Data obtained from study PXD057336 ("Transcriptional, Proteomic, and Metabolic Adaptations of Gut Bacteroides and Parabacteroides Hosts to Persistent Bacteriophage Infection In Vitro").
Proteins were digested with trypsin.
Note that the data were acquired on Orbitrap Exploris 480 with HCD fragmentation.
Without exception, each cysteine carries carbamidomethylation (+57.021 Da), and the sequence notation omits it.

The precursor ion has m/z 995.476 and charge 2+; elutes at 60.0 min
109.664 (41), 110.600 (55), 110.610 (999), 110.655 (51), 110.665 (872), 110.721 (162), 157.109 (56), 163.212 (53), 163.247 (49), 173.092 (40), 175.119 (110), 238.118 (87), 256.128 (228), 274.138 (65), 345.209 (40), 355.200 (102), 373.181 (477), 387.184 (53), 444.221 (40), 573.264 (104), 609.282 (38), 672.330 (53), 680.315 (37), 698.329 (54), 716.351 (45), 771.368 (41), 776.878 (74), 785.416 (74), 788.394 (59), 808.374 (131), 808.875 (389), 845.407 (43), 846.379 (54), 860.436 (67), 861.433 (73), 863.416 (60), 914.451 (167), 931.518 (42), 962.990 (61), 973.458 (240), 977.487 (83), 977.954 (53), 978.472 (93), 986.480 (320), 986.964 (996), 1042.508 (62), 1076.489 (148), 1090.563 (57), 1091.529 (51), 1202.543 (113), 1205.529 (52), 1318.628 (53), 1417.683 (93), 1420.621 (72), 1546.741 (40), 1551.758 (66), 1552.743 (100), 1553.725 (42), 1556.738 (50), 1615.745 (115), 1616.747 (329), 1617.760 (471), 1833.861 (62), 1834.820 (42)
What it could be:
#1 RTDAEVIEQCPWATTGR (prob. 99%)
Mods: only the fixed ones
Calculated mass: 1988.9374 Da
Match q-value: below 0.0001
Residues whose order the peaks leave open: T2-D3, P11-A13, T14-G16
Peak annotations: y1-18 (157.11), y1 (175.12), internal ATT-18 (256.13), internal ATT (274.14), b3 (373.18), b4 (444.22), b5 (573.26), b6 (672.33), y7-17 (771.37), b7 (785.42), y7 (788.39), b8 (914.45), precursor-18^2 (986.48), precursor-17^2 (986.96), b9 (1042.51), y9 (1076.49), b10 (1202.54), y10 (1205.53), y11 (1318.63), y12 (1417.68), y13 (1546.74), b13 (1556.74), y14 (1617.76), y16 (1833.86)